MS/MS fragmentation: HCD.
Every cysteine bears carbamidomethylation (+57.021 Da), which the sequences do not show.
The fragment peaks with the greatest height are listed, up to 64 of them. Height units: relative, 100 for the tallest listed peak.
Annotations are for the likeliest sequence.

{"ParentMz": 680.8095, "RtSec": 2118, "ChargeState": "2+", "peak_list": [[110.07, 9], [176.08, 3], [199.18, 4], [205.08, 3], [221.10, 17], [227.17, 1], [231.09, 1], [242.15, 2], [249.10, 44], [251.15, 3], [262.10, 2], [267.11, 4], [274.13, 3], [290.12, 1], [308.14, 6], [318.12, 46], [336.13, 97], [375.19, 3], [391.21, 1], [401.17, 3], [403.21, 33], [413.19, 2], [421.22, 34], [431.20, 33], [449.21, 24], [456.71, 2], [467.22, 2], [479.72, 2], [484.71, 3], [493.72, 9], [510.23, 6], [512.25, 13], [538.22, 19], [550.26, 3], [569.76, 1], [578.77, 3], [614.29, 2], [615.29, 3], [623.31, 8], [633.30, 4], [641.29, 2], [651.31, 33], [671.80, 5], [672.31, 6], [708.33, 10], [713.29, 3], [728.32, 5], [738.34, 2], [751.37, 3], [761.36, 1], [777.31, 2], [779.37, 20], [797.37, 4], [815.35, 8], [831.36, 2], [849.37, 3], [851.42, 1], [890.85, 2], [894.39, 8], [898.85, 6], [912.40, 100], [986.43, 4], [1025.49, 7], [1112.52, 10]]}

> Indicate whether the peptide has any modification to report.
Affirmative: cyclisation to pyroglutamate on the N-terminus.

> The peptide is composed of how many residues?
Residues: 13.

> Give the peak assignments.
110.07,imm. H
205.08,y2
221.10,a2
231.09,b2-18
242.15,int LGA
249.10,b2
251.15,int HL
262.10,y3
267.11,int EH
308.14,a3
318.12,b3-18
336.13,b3
375.19,y4
401.17,int PSSE
421.22,a4
431.20,b4-18
449.21,b4
456.71,y9^2
467.22,int SEHL
484.71,b9-18^2
493.72,b9^2
512.25,y5
538.22,int PSSEH
550.26,b10^2
569.76,b11-18^2
578.77,b11^2
614.29,b12^2
615.29,b6-18
633.30,b6
641.29,y6
651.31,int PSSEHL
671.80,parent-18^2
672.31,parent-18^2 iso1
728.32,y7
815.35,y8
831.36,b8-18
849.37,b8
894.39,y9-18
912.40,y9
986.43,b9
1025.49,y10
1112.52,y11

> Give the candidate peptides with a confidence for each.
(-17.03)-QHSLPSSEHLGAD 99%

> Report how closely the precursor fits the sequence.
theoretical_mz=680.8100; error=-0.8 ppm.

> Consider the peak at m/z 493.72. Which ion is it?
m/z 493.72 represents b9^2, namely the first 9 residues (QHSLPSSEH), charge 2+.

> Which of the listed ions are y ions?
y2, y3, y4, y5, y6, y7, y8, y9, y10 and y11.